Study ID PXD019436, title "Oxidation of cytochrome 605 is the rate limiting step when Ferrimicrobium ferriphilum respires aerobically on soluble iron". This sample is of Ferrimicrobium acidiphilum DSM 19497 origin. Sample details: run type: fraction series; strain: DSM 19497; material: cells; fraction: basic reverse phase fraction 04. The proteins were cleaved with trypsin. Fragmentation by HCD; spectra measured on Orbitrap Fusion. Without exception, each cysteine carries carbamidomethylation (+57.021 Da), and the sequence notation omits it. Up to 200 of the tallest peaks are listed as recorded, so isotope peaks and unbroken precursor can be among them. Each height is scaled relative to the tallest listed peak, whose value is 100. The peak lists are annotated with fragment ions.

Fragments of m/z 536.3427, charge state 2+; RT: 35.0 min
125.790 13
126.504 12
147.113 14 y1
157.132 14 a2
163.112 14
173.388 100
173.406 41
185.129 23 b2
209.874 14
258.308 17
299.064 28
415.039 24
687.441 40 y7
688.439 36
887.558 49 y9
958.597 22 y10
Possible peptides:
1. LASIGVGTLIK (fairly high, 90%)
Mods: none
Theoretical neutral mass: 1070.6699 Da
Error: +0.8 ppm
Matched intensity: 35%
Bonds covered: 4 of 10
Protein: AAA domain (Dynein-like subfamily) (FEAC_06370, A0A0D8FW56)
Observed mass: 1070.671 Da
Order not fixed by the main ion series: S3-I4, G5-I10